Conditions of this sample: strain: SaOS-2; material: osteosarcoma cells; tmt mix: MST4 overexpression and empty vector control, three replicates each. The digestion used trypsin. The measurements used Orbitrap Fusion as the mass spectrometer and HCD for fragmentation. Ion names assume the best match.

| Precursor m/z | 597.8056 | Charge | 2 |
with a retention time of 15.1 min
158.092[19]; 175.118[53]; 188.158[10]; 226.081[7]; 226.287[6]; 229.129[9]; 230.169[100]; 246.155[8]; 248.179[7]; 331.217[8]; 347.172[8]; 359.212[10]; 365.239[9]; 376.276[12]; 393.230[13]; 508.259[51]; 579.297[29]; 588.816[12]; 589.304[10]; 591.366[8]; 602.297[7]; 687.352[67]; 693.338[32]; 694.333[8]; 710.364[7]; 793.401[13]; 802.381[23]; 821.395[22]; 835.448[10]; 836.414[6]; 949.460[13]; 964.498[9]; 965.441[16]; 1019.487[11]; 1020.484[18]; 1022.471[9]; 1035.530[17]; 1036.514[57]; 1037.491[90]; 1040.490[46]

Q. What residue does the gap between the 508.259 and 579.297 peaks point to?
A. The difference is 71.038, which corresponds to alanine (A), residue mass 71.037.

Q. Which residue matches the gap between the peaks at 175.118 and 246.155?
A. A gap of 71.037 fits alanine (A), residue mass 71.037.

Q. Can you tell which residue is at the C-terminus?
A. It is arginine (R).

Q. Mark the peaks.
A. 175.12 y1 | 246.16 y2 | 687.35 y6 | 802.38 y7 | 393.23 b1 | 508.26 b2 | 579.30 b3 | 693.34 b4 | 821.40 b5 | 949.46 b6 | 1020.48 b7 | 158.09 y1-NH3 | 229.13 y2-NH3 | 365.24 a1 | 793.40 a5 | 230.17 whole tag

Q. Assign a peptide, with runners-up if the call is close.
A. [TMT6plex]-YDANQQAR (0.99)

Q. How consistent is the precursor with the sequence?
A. By calculation the m/z is 597.8069, which means an error of -2.1 ppm.

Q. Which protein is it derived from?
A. Solute carrier family 35 member E1 (SLC35E1, Q96K37), residues 337 to 344.